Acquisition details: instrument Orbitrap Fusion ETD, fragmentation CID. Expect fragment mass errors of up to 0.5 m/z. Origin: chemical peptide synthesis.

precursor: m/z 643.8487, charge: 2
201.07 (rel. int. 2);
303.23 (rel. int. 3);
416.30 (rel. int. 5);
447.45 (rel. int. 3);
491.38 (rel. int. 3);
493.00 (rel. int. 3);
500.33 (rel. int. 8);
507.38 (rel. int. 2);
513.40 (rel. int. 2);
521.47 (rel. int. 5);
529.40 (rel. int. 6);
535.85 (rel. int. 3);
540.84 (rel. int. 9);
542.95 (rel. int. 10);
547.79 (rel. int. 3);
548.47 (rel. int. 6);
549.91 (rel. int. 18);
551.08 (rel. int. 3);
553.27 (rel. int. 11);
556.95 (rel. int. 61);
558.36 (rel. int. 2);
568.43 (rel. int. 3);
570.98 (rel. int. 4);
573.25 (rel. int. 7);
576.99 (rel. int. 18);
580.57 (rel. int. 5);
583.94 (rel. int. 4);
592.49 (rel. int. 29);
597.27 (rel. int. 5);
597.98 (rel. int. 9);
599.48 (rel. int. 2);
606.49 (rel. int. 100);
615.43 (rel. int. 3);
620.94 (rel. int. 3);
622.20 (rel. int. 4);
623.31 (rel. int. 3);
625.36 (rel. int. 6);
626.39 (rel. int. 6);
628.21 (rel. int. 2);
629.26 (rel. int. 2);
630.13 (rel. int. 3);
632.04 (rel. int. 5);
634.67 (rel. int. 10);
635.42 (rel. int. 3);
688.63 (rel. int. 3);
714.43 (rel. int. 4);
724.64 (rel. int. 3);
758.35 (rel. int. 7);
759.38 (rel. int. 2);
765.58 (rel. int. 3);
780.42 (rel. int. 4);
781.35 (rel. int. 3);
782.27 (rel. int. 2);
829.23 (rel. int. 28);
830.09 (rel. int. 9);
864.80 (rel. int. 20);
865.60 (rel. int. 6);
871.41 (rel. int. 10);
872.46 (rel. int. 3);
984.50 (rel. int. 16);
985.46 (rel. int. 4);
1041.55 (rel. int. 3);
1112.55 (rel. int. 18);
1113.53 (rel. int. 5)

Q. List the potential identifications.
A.
- ADRMVGQILGAVG 0.99

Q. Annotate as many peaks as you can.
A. 303.23 -> y4, 416.30 -> y5, 529.40 -> y6, 556.95 -> b11^2, 573.25 -> b5, 606.49 -> b12^2, 634.67 -> prec-18^2, 714.43 -> y8, 758.35 -> b7, 759.38 -> b7 iso1, 871.41 -> b8, 872.46 -> b8 iso1, 984.50 -> b9, 985.46 -> b9 iso1, 1041.55 -> b10, 1112.55 -> b11, 1113.53 -> b11 iso1

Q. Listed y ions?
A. y4, y5, y6 and y8.

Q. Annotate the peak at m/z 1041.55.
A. What appears at m/z 1041.55 is b10, namely the first 10 residues (ADRMVGQILG), charge 1+.

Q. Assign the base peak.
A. At m/z 606.49 the ion is b12^2, which denotes the first 12 residues (ADRMVGQILGAV), charge 2+.

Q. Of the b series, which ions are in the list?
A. b5, b7, b8, b9, b10, b11 and b12.